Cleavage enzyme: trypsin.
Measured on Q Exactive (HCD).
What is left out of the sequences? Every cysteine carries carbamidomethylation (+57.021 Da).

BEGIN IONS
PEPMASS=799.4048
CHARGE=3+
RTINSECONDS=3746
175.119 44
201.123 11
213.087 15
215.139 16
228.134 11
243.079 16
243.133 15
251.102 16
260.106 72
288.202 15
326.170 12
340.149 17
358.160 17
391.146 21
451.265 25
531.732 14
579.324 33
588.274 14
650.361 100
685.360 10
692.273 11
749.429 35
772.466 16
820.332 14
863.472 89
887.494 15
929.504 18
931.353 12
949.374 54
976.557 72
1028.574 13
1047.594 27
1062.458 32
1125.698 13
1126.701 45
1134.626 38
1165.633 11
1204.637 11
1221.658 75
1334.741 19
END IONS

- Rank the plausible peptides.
  MQMATEGAELLSSALNVAQYLR (0.99)

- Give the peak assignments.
  175.119 -> y1; 201.123 -> internal LS; 215.139 -> internal EL-CO; 228.134 -> internal LN; 243.079 -> b2-NH3; 243.133 -> internal EL; 260.106 -> b2; 288.202 -> y2; 391.146 -> b3; 451.265 -> y3; 579.324 -> y4; 650.361 -> y5; 692.273 -> b6; 749.429 -> y6; 820.332 -> b8; 863.472 -> y7; 949.374 -> b9; 976.557 -> y8; 1047.594 -> y9; 1062.458 -> b10; 1134.626 -> y10; 1204.637 -> y11-NH3; 1221.658 -> y11; 1334.741 -> y12

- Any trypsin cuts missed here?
  The peptide contains none.